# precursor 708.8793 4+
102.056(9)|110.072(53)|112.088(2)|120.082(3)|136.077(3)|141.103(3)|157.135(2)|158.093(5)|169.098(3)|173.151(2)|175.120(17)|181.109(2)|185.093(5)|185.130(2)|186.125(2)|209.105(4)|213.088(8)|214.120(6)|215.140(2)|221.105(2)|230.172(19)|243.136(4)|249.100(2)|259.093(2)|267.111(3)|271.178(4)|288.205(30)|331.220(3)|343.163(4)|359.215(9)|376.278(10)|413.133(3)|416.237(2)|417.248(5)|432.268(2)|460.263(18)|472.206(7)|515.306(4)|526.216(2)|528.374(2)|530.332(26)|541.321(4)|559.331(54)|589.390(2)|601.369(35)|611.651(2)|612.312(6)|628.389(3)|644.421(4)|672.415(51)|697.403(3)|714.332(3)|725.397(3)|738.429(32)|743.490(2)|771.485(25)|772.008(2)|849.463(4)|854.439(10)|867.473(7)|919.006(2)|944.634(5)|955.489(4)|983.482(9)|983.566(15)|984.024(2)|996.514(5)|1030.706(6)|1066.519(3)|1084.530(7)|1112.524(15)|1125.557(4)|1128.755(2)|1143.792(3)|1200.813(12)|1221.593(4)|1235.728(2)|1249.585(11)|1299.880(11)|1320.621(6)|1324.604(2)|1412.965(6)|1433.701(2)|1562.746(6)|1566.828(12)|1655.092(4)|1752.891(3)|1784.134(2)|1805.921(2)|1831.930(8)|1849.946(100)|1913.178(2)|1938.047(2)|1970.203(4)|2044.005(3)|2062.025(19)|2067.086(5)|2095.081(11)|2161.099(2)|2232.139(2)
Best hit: (tmt)-ETVIVPDPADRATIEEEHALELR, probability 99%
Modifications: a TMT 6/10/11-plex tag on the N-terminus
Calculated monoisotopic mass: 2831.4868 Da
Precursor mass error: +0.5 ppm
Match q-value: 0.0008
Observed mass: 2831.488 Da
Residues whose order the peaks leave open: P6-D7, A9-D10, R11-I14
Labelled peaks: {"y1": 175.120, "y2": 288.205, "y3": 417.248, "y4": 530.332, "y5": 601.369, "y6": 738.429, "y7": 867.473, "y8": 996.514, "y9": 1125.557, "y13": 1566.828, "y15": 1752.891, "y16": 1849.946, "y18": 2062.025, "y19": 2161.099, "b1": 359.215, "b2": 460.263, "b3": 559.331, "b4": 672.415, "b5": 771.485, "b7": 983.566, "b15++": 919.006, "b17": 2095.081, "b18": 2232.139, "y1-NH3": 158.093, "y2-NH3": 271.178, "y7-H2O": 849.463, "y16-H2O": 1831.930, "y18-H2O": 2044.005, "b3-H2O": 541.321, "a1": 331.220, "a2": 432.268, "a4": 644.421, "a5": 743.490, "a17": 2067.086, "internal PA-CO": 141.103, "internal AL-CO": 157.135, "internal PA": 169.098, "internal HA-CO": 181.109, "internal PD-CO": 185.093, "internal AL": 185.130, "internal HA": 209.105, "internal PD": 213.088, "internal TI": 215.140, "internal IE": 243.136, "internal EH-H2O": 249.100, "internal EE": 259.093, "internal EH": 267.111, "internal PADRAT": 612.312, "imm(E)": 102.056, "imm(H)": 110.072, "imm(R-NH3)": 112.088, "tag ion": 230.172}

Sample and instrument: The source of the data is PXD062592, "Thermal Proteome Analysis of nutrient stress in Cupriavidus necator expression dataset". The sample material stems from Cupriavidus necator H16. Sample details: strain: H16; material: cells. Proteins were digested with trypsin. The measurements were made on Q Exactive. Note that fragments of known charge are reported as if singly charged.